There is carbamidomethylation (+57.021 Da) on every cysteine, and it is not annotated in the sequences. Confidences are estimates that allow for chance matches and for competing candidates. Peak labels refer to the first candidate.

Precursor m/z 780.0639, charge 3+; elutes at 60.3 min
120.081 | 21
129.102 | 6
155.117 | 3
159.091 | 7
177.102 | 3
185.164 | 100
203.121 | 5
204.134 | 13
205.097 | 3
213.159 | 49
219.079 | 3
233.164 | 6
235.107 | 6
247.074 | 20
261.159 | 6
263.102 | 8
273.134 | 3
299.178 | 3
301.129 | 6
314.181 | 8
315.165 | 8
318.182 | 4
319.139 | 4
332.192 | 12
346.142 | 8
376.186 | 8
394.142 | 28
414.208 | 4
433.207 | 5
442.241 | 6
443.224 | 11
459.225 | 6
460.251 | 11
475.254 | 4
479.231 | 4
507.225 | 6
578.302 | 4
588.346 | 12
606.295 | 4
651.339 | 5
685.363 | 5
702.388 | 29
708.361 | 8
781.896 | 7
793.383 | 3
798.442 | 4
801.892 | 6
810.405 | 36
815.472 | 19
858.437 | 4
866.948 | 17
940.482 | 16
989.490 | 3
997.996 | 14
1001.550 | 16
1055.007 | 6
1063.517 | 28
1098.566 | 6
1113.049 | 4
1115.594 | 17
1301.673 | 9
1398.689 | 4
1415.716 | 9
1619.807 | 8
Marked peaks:
120.081 → imm. F
129.102 → y1-H2O
159.091 → imm. W
177.102 → int GF-CO
185.164 → a2
204.134 → y2
205.097 → int GF
213.159 → b2
219.079 → int MD-CO
233.164 → int FL-CO
235.107 → int DF-CO
247.074 → int MD
261.159 → int FL
263.102 → int DF
273.134 → int NW-CO
301.129 → int NW
314.181 → y3-H2O
315.165 → y3-NH3
318.182 → int FLG
319.139 → int GFN
332.192 → y3
346.142 → int VMD
376.186 → int DFL
394.142 → int MDF
433.207 → int DFLG
442.241 → y4-H2O
443.224 → y4-NH3
459.225 → b4
460.251 → y4
507.225 → int MDFL
578.302 → a5
588.346 → y5
606.295 → b5
651.339 → y10++
685.363 → y6-NH3
702.388 → y6
708.361 → y11++
781.896 → y12++
798.442 → y7-NH3
801.892 → y13-NH3++
810.405 → y13++
815.472 → y7
858.437 → y14-NH3++
866.948 → y14++
940.482 → y15++
989.490 → y16-NH3++
997.996 → y16++
1001.550 → y8
1055.007 → y17-NH3++
1063.517 → y17++
1098.566 → y9-NH3
1113.049 → y18++
1115.594 → y9
1301.673 → y10
1398.689 → y11-NH3
1415.716 → y11
1619.807 → y13
Assignment: IVMDFLGFNWNWINKQQGK (99%)
Calculated mass: 2337.1728 Da
Intensity explained: 96%
Cleavages seen: 17 of 18
Observed mass: 2337.170 Da
Residues the ladder does not order: G18-K19

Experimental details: Source organism: Homo sapiens. Digestion was done with trypsin. Fragmentation | HCD.